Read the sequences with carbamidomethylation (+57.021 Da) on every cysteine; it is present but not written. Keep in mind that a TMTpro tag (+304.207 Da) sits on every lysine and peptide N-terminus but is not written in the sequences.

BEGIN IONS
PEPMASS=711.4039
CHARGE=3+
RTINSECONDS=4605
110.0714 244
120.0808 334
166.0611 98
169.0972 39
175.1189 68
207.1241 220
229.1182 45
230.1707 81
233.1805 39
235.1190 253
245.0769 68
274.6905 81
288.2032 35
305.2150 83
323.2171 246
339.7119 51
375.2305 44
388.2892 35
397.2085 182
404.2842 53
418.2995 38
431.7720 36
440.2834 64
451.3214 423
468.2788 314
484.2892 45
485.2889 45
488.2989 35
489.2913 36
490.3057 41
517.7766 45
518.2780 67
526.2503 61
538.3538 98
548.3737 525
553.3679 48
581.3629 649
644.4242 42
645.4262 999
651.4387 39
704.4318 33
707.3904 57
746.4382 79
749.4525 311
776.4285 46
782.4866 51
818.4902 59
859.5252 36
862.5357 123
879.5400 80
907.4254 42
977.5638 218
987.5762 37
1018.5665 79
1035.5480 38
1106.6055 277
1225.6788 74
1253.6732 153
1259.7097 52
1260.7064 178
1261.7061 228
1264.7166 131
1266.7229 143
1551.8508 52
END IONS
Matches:
  YLPALDEFPHPPK, 0.99
Elemental formula: C90[13C]14H156N18[15N]4O25; Mass error: -3.0 ppm; Intensity explained: 73%; Bonds covered: 11 of 12; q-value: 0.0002; Taxon: Homo sapiens; Observed mass: 2131.190 Da; Order not fixed by the main ion series: P3-A4
Matched peaks: 110.0714 -> imm. H, 120.0808 -> imm. F, 169.0972 -> int. PA, 207.1241 -> int. PH-CO, 229.1182 -> int. LD, 235.1190 -> int. PH, 245.0769 -> int. DE, 274.6905 -> y2 2+, 305.2150 -> cleaved tag, 323.2171 -> y3 2+, 397.2085 -> int. PALD, 440.2834 -> a1, 451.3214 -> y1, 468.2788 -> b1, 526.2503 -> int. PALDE, 548.3737 -> y2, 553.3679 -> a2, 581.3629 -> b2, 645.4262 -> y3, 749.4525 -> b4, 776.4285 -> y11 2+, 782.4866 -> y4, 862.5357 -> b5, 879.5400 -> y5, 977.5638 -> b6, 1106.6055 -> b7, 1225.6788 -> a8, 1253.6732 -> b8, 1551.8508 -> y11
Likely co-fragmented peptide: VAEAAIQIFR (2+), giving 175.1189 -> y1, 746.4382 -> b5, 818.4902 -> y7, 859.5252 -> b6, 987.5762 -> b7, 1018.5665 -> y9

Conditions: Species of origin: Homo sapiens. The sample: material: cells. The proteins underwent trypsin digestion. Fragmentation by HCD.